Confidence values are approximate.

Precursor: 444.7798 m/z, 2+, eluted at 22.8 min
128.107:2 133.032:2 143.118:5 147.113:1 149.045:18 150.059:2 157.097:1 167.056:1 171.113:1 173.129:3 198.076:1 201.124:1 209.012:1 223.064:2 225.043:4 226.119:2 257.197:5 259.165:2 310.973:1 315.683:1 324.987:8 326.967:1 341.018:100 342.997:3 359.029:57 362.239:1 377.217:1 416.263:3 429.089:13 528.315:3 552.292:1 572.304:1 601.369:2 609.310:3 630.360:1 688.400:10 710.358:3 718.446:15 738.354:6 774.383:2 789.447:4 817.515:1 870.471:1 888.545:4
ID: AVGSVLSKK, 85%
Modifications: none
Cleavages seen: 4 of 8
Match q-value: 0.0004
From protein: Vacuolar protein sorting-associated protein 33A (VPS33A, Q96AX1)
Residues the ladder does not order: G3-L6, S7-K8
Peak labels:
718.446	y7
143.118	a2
257.197	y2-H2O
171.113	b2
362.239	y3
147.113	y1
817.515	y8

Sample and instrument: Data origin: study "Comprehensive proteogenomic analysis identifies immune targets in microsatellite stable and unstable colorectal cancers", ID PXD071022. Species: Homo sapiens. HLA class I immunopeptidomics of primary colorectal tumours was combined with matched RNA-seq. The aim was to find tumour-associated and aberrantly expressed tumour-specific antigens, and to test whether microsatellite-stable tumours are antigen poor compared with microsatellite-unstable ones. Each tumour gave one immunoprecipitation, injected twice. Sample conditions: material: primary tumor tissue (colon); clinical group: colorectal adenocarcinoma; extract: HLA class I peptides (W6/32 immunoprecipitation). Protease treatment was omitted before the peptides were measured. The measurements were made on Orbitrap Ascend.